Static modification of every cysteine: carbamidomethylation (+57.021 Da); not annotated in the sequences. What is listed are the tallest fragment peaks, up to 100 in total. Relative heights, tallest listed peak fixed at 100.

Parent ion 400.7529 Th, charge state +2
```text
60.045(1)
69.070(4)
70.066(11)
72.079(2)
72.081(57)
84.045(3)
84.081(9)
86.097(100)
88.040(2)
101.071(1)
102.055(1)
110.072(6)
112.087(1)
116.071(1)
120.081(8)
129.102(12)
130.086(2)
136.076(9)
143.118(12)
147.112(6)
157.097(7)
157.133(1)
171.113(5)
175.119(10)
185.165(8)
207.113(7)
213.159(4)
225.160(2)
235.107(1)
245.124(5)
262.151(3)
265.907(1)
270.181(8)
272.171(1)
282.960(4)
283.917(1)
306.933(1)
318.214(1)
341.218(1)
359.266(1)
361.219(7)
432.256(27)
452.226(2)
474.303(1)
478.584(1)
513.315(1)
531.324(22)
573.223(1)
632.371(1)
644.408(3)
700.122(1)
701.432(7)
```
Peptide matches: {"VGIVAVSR": "99%"}
Molecular formula: C35H65N11O10
Error: -0.4 ppm
Matched intensity: 77%
Bond coverage: 7 of 7
Protein's organism: Roseburia intestinalis
Precursor neutral mass: 799.491 Da
Order not fixed by the main ion series: none
Fragment matches:
175.12,y1 +R
262.15,y2 +S
361.22,y3 +V
432.26,y4 +A
531.32,y5 +V
644.41,y6 +I
701.43,y7 +G
157.10,b2 +VG
270.18,b3 +I
245.12,y2-NH3
513.32,y5-H2O
129.10,a2
143.12,int GI-CO
171.11,int GI
185.17,int IV-CO
213.16,int IV
341.22,int GIVA
60.05,S immonium
72.08,V immonium
86.10,L/I immonium
112.09,R-NH3 immonium

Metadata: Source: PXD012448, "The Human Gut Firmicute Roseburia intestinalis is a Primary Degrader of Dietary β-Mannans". Source species: Roseburia intestinalis L1-82. Proteins were cut into peptides with trypsin. The mass spectrometer used was Q Exactive, with HCD as the fragmentation method.